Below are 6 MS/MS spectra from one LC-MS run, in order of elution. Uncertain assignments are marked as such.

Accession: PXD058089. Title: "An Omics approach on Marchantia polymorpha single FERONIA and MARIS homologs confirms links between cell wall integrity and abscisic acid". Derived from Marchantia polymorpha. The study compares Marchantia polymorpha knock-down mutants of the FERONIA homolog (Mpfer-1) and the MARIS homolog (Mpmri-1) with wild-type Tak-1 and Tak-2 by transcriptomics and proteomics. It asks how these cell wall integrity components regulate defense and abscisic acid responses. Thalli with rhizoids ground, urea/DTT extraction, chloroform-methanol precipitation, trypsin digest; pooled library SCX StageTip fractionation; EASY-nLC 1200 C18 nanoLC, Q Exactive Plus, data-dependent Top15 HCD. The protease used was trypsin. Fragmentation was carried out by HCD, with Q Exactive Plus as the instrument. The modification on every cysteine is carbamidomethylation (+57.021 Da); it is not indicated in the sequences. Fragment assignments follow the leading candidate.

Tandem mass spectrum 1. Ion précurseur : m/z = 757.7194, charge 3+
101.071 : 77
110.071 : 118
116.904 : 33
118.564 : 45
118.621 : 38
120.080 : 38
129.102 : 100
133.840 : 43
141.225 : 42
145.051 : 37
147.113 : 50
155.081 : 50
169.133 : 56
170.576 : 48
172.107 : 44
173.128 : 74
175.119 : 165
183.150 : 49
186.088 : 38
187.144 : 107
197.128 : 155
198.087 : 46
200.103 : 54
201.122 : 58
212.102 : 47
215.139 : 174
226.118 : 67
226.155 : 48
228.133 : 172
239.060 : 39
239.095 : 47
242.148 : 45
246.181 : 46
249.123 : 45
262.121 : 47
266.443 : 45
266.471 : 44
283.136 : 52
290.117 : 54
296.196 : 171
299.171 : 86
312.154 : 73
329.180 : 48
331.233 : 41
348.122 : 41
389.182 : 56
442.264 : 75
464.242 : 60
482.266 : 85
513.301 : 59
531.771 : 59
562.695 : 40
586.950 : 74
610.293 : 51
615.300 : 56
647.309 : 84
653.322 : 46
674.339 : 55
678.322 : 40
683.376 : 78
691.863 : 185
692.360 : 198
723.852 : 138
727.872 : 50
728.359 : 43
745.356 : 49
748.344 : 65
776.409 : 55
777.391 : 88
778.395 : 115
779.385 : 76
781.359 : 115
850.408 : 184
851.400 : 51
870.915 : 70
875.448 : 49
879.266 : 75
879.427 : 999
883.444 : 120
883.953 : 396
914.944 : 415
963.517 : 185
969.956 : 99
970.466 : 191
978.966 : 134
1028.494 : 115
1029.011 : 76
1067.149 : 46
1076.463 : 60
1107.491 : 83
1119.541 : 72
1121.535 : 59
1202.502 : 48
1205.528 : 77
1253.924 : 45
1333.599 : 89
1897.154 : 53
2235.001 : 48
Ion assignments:
175.119 → y1 +R
464.242 → y4 +TST
692.360 → y6 +VE
779.385 → y7 +S
1076.463 → y9 +CH
1205.528 → y10 +E
1333.599 → y11 +K
723.852 → y12^2 +I
781.359 → y13^2 +D
879.427 → y15^2 +PV
914.944 → y16^2 +A
978.966 → y17^2 +Q
1028.494 → y18^2 +V
215.139 → b2 +LT
442.264 → b4 +VQ
513.301 → b5 +A
674.339 → y6-H2O
870.915 → y15-NH3^2
969.956 → y17-H2O^2
970.466 → y17-NH3^2
197.128 → b2-H2O
296.196 → b3-H2O
187.144 → a2
172.107 → internal-QA-CO
173.128 → internal-TV-CO
200.103 → internal-QA
201.122 → internal-TV
228.133 → internal-VQ
299.171 → internal-VQA
312.154 → internal-PVD
329.180 → internal-TVQ
101.071 → imm Q
110.071 → imm H
Candidate sequences:
1. LTVQAPVDIKECHSVETSTR as its M+1 isotope (almost certain)
PTMs: only the fixed ones | Protein's organism: Marchantia polymorpha | Precursor neutral mass: 2270.136 Da (M+1 peak)

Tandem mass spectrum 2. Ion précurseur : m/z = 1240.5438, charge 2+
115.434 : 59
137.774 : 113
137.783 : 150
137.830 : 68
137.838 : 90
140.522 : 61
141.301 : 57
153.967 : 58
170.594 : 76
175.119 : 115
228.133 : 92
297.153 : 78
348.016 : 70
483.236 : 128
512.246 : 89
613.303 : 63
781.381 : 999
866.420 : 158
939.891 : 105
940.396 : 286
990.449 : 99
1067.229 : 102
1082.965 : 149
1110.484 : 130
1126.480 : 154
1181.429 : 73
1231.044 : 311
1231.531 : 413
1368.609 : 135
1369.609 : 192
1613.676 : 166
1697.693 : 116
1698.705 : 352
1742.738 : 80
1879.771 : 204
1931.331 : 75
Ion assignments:
175.119 → y1 +R
512.246 → y4 +SYS
613.303 → y5 +T
781.381 → y7 +PA
1368.609 → y14
939.891 → y18^2
228.133 → b2 +NL
866.420 → b7
1110.484 → b9 +ED
1697.693 → b16
297.153 → b3-H2O
483.236 → b4-H2O
1231.044 → parent-NH3^2
940.396 → y18^2+i
1369.609 → y14+i
1698.705 → b16+i
Candidate sequences:
1. NLSWVHEEDGAGETGDPATSYSR as its M+2 isotope (highly likely)
PTMs: none | Precursor neutral mass: 2479.073 Da (M+2 peak)

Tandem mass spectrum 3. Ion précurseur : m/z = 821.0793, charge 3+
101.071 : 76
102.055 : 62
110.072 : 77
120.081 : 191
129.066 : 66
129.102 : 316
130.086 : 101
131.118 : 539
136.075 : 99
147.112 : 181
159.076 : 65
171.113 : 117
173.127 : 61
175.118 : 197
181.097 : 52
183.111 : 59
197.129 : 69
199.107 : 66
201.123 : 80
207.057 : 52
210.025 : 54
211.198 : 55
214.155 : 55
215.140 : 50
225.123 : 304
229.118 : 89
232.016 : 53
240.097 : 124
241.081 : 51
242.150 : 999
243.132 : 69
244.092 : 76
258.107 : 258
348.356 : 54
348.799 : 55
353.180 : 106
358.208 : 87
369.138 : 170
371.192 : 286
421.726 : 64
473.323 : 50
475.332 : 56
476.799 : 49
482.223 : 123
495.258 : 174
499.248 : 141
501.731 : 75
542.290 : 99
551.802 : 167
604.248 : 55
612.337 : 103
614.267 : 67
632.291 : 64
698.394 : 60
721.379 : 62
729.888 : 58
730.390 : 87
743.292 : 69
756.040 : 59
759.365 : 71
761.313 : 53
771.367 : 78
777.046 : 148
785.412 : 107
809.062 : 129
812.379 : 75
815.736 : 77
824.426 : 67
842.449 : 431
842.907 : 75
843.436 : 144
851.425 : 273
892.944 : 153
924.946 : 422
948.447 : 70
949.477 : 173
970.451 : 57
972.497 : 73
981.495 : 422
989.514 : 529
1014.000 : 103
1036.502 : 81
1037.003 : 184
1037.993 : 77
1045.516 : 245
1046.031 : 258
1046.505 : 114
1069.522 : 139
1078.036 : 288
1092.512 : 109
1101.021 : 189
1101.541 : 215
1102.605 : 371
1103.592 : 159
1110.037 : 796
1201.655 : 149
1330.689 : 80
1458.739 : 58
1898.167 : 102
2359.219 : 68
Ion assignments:
147.112 → y1 +K
358.208 → y3 +PN
542.290 → y5 +PS
698.394 → y6 +R
785.412 → y7 +S
842.449 → y8 +G
421.726 → y8^2
989.514 → y9 +F
495.258 → y9^2
1102.605 → y10 +L
551.802 → y10^2
1201.655 → y11 +V
1330.689 → y12 +E
729.888 → y13^2 +Q
851.425 → y15^2 +NE
924.946 → y16^2 +M[+15.9949]
981.495 → y17^2 +L
1045.516 → y18^2 +Q
1110.037 → y19^2 +E
242.150 → b2 +LQ
371.192 → b3 +E
499.248 → b4 +Q
612.337 → b5 +L
759.365 → b6 +M[+15.9949]
129.102 → y1-H2O
130.086 → y1-NH3
824.426 → y8-H2O
972.497 → y9-NH3
721.379 → y13-NH3^2
842.907 → y15-NH3^2
892.944 → y16-CH4SO^2
1036.502 → y18-H2O^2
1037.003 → y18-NH3^2
1078.036 → y19-CH4SO^2
1101.021 → y19-H2O^2
1101.541 → y19-NH3^2
225.123 → b2-NH3
353.180 → b3-H2O
482.223 → b4-NH3
214.155 → a2
201.123 → internal-EV-CO
229.118 → internal-EV
240.097 → internal-QE-H2O
244.092 → internal-NE
258.107 → internal-QE
101.071 → imm Q
102.055 → imm E
120.081 → imm F
730.390 → y13^2+i
Candidate sequences:
1. LQEQLM[+15.9949]NEQEVLFGSRPSPNK as its M+1 isotope (almost certain)
PTMs: oxidation on M6 | Protein's organism: Marchantia polymorpha | Precursor neutral mass: 2460.216 Da (M+1 peak)

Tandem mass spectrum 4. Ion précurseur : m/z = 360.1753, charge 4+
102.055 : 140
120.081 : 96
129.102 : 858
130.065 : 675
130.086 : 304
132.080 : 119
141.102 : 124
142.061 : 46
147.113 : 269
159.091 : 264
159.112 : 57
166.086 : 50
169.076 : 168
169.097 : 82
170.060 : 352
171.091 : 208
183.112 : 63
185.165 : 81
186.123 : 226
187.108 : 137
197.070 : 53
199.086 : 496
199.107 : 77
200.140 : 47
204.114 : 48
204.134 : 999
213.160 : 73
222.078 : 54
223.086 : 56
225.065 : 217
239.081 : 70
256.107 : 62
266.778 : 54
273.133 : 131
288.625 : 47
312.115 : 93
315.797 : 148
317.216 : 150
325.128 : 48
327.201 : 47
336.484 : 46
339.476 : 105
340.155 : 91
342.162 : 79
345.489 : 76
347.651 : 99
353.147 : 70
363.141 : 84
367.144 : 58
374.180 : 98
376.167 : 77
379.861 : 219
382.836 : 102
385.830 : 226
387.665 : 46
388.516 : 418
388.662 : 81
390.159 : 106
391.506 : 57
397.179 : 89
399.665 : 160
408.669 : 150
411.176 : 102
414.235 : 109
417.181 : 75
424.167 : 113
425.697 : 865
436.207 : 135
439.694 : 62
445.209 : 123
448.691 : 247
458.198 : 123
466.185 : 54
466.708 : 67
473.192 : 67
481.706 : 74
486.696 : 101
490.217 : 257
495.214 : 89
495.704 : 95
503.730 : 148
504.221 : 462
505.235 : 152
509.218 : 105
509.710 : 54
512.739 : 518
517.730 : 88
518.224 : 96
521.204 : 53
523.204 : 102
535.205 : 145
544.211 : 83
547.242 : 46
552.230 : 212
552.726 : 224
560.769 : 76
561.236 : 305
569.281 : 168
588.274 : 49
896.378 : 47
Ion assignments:
147.113 → y1 +K
204.134 → y2 +G
317.216 → y3 +I
159.112 → y3^2
512.739 → y10^2
569.281 → y11^2 +I
129.102 → y1-H2O
130.086 → y1-NH3
186.123 → y2-H2O
187.108 → y2-NH3
414.235 → y4-NH3
340.155 → y6-H2O^2
503.730 → y10-H2O^2
504.221 → y10-NH3^2
560.769 → y11-NH3^2
273.133 → a2
159.091 → imm W
Candidate sequences:
1. NWIGNVGVENIGK and a calcium ion in place of two protons (+37.947 Da), position not fixed by the fragments (about even)
Precursor neutral mass: 1436.672 Da

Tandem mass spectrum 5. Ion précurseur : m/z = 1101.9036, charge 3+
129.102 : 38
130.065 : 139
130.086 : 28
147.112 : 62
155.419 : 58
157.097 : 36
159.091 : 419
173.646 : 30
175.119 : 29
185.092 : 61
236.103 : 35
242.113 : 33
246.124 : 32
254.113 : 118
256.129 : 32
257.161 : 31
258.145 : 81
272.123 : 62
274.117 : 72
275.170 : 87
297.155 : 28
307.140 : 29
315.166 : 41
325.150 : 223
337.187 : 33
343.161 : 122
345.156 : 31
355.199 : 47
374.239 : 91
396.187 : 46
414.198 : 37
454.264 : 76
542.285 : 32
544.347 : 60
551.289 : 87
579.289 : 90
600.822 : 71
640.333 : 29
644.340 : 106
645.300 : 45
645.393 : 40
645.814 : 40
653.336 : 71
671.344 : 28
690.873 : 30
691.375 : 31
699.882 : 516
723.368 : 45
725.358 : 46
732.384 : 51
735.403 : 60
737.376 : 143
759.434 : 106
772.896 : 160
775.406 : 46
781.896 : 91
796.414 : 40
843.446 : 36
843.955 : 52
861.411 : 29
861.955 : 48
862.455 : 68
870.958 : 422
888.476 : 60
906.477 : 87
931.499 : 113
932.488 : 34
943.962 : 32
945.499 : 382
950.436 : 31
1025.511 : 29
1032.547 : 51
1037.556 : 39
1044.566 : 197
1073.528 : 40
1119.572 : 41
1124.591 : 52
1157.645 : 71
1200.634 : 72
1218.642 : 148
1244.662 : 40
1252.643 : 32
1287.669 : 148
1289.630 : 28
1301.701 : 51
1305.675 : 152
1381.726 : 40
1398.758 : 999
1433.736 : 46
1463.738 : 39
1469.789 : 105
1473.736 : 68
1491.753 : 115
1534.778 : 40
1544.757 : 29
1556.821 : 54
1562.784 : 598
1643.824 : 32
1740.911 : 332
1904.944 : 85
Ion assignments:
147.112 → y1 +K
275.170 → y2 +Q
374.239 → y3 +V
544.347 → y5 +GL
645.393 → y6 +T
759.434 → y7 +N
888.476 → y8 +E
945.499 → y9 +G
1044.566 → y10 +V
1157.645 → y11 +L
1301.701 → y13 +GS
1398.758 → y14 +P
699.882 → y14^2
1469.789 → y15 +A
735.403 → y15^2
1556.821 → y16 +S
1740.911 → y18 +PS
870.958 → y18^2
906.477 → y19^2 +A
579.289 → b5
775.406 → b7 +PV
931.499 → b9 +GV
1032.547 → b10 +T
1119.572 → b11 +S
1218.642 → b12 +V
1305.675 → b13 +S
653.336 → b13^2
1491.753 → b14 +W
1562.784 → b15 +A
781.896 → b15^2
1904.944 → b19
1073.528 → b22^2 +PGS
129.102 → y1-H2O
130.086 → y1-NH3
257.161 → y2-H2O
258.145 → y2-NH3
1381.726 → y14-NH3
690.873 → y14-H2O^2
691.375 → y14-NH3^2
861.955 → y18-H2O^2
551.289 → b11-H2O^2
1200.634 → b12-H2O
600.822 → b12-H2O^2
1287.669 → b13-H2O
644.340 → b13-H2O^2
1473.736 → b14-H2O
737.376 → b14-H2O^2
772.896 → b15-H2O^2
943.962 → b19-H2O^2
157.097 → internal-VG
185.092 → internal-PS
242.113 → internal-PGS
246.124 → internal-SW-CO
254.113 → internal-PSS-H2O
256.129 → internal-APS
272.123 → internal-PSS
274.117 → internal-SW
343.161 → internal-APSS
345.156 → internal-SWA
355.199 → internal-PGSL
454.264 → internal-PVGVT
159.091 → imm W
862.455 → y18-H2O^2+i
Candidate sequences:
1. IEQAHPVGVTSVSWAPSSAPGSLVGENTGLVQK as its M+1 isotope (almost certain)
PTMs: none | Precursor neutral mass: 3302.689 Da (M+1 peak)

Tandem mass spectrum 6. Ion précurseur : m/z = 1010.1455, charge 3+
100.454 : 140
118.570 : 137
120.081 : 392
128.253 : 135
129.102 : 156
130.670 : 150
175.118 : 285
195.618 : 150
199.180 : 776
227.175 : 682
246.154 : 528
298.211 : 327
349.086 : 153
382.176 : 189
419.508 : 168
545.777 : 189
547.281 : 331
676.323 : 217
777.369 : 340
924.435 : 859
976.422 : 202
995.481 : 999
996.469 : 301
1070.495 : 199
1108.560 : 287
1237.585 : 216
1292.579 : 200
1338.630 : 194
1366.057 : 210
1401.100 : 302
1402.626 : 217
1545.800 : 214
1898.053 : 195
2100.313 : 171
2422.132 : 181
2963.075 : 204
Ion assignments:
175.118 → y1 +R
246.154 → y2 +A
547.281 → y5 +SVD
676.323 → y6 +E
777.369 → y7 +T
924.435 → y8 +F
995.481 → y9 +A
1108.560 → y10 +I
1237.585 → y11 +E
227.175 → b2 +LI
298.211 → b3 +A
545.777 → y10-H2O^2
199.180 → a2
382.176 → internal-AFY
120.081 → imm F
Candidate sequences:
1. LIAFYDDNHISIDGDTEIAFTESVDAR as its M+1 isotope (highly likely)
2. LIAFYDDN[+0.9840]HISIDGDTEIAFTESVDAR (less likely)
The extra dalton could be deamidation or an isotope peak.
PTMs: none | Protein's organism: Marchantia polymorpha | Precursor neutral mass: 3027.415 Da (M+1 peak)